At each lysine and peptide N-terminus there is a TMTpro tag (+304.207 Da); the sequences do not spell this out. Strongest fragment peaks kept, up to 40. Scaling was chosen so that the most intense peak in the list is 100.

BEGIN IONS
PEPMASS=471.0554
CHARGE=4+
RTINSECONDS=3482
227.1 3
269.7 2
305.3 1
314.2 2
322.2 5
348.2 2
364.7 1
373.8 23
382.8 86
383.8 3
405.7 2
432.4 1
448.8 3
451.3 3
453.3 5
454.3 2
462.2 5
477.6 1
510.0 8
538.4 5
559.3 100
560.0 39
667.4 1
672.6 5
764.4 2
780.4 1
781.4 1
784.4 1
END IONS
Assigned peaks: y1 at 451.3 | y2 at 538.4 | y4 at 764.4 | y4^2+ at 382.8 | b4^2+ at 510.0 | b5^2+ at 559.3 | b7^2+ at 672.6 | y4-18^2+ at 373.8
Likeliest peptide: KLPAVPESK (99%)
Precursor mass error: +0.4 ppm; Matched intensity: 74%; Neutral mass: 1880.192 Da; Order taken from the database: K1-A4, P6-E7

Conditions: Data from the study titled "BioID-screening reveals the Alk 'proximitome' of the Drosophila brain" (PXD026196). The material is from Drosophila melanogaster. Sample details: material: larval brain; extract: streptavidin pull-down of biotinylated proteins. Proteolytic enzyme: trypsin. Fragmentation was carried out by CID, with Orbitrap Fusion Lumos as the instrument. Low-resolution MS/MS; allow 0.5 m/z on fragment masses.